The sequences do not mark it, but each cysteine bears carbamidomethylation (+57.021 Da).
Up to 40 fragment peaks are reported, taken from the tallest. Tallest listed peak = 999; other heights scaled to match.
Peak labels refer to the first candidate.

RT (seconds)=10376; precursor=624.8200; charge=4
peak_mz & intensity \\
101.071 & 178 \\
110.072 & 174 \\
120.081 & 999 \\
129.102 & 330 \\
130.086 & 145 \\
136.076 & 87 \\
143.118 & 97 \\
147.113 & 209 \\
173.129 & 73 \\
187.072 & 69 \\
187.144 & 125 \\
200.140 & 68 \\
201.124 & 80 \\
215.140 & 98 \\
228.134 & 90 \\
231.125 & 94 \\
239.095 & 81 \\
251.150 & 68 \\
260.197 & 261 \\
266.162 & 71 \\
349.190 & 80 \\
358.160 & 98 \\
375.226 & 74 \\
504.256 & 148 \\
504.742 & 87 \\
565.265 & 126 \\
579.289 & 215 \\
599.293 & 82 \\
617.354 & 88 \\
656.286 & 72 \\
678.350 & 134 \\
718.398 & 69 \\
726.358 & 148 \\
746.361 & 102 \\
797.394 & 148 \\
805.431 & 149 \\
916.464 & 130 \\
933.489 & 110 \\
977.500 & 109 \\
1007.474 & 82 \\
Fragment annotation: 147.113 y1 +K; 260.197 y2 +I; 375.226 y3 +D; 617.354 y5 +IE; 718.398 y6 +T; 805.431 y7 +S; 933.489 y8 +Q; 266.162 b2 +KH; 599.293 b5 +FGE; 746.361 b6 +F; 1007.474 b8 +FN; 129.102 y1-H2O; 130.086 y1-NH3; 916.464 y8-NH3; 173.129 TV-CO internal; 187.072 GE internal; 187.144 TI-CO internal; 200.140 NL-CO internal; 201.124 TV internal; 215.140 TI internal; 228.134 NL internal; 358.160 IED internal; 101.071 imm(Q); 110.072 imm(H); 120.081 imm(F)
Best match: KHFGEFFNLNQTVQSTIEDIK with an M+1 precursor
Est. probability: 0.90
Other possibilities: nothing close
Modifications: none
Formula: C113H171N29O35
Calculated monoisotopic mass: 2494.2492 Da
Explained intensity: 70%
Bond coverage: 11 of 20
Protein match: Interferon-induced GTP-binding protein Mx2 (MX2, P20592)
Protein positions: 537-557
Taxon: Homo sapiens
Precursor neutral mass: 2495.251 Da (M+1 peak)
Probably mixed in: HLAEQFAVGEIITDMAK, 3+, precursor 624.99. Ions: 251.150 b2; 349.190 y3; 565.265 y5; 579.289 b5; 678.350 y6; 726.358 b6; 797.394 b7; 977.500 y9

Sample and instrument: Source species: Homo sapiens. Primary PBMCs stimulated and dexamethasone-treated; nuclear proteins extracted and fractionated into four fractions; shotgun LC-MS/MS on a Q Exactive. Recorded for this sample: material: peripheral blood mononuclear cells; treatment: inflammatory stimulation plus dexamethasone; extract: nuclear proteins; method: Q Exactive LC-MS/MS. The proteins underwent trypsin digestion. Peptide fragmentation: HCD.